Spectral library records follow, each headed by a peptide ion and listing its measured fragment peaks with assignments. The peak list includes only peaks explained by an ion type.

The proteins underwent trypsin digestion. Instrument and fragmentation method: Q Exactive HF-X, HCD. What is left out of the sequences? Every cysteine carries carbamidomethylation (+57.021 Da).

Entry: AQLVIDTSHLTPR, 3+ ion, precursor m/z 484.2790
moz 110.0731, int 11.3, assignment Imm-H / moz 175.1214, int 29.9, assignment y1 / moz 183.0792, int 56.4, assignment b2-NH3 / moz 200.1058, int 100.0, assignment b2 / moz 255.1484, int 31.8, assignment y2-NH3 / moz 272.1753, int 64.5, assignment y2 / moz 312.1904, int 13.4, assignment y5++ / moz 313.1920, int 19.1, assignment b3 / moz 373.2240, int 29.3, assignment y3 / moz 406.2306, int 20.0, assignment y7++ /
moz 463.7452, int 30.9, assignment y8++ / moz 520.2875, int 56.0, assignment y9++ / moz 569.8226, int 25.0, assignment y10++ / moz 626.3641, int 15.4, assignment y11++ / moz 710.4037, int 20.3, assignment y6 / moz 811.4525, int 23.6, assignment y7 / moz 926.4821, int 51.1, assignment y8 / moz 1039.5664, int 33.0, assignment y9
Estimated confidence: firm

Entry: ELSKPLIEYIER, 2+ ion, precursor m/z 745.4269
moz 136.0777, int 2.2, assignment Imm-Y / moz 173.1311, int 3.8, assignment internal LS-CO / moz 175.1216, int 8.1, assignment y1 / moz 183.1517, int 1.8, assignment internal PL-CO / moz 198.1265, int 9.0, assignment internal SK-H2O / moz 201.1265, int 2.7, assignment internal LS / moz 211.1473, int 2.9, assignment internal PL / moz 215.1422, int 18.6, assignment a2 / moz 216.1373, int 55.9, assignment internal SK / moz 225.1267, int 3.1, assignment b2-H2O /
moz 243.1373, int 11.7, assignment b2 / moz 312.1593, int 5.4, assignment b3-H2O / moz 330.1702, int 4.0, assignment b3 / moz 458.2628, int 2.5, assignment b4 / moz 516.7968, int 7.1, assignment y8++ / moz 580.3163, int 6.1, assignment y4 / moz 580.8459, int 7.8, assignment y9++ / moz 624.3660, int 4.0, assignment y10++ / moz 680.9054, int 1.6, assignment y11++ / moz 709.3596, int 8.1, assignment y5 /
moz 736.4213, int 20.5, assignment p-H2O++ / moz 822.4462, int 7.5, assignment y6 / moz 935.5313, int 4.7, assignment y7 / moz 1032.5865, int 100.0, assignment y8 / moz 1160.6863, int 3.0, assignment y9 / moz 1247.7155, int 6.6, assignment y10
Estimated confidence: firm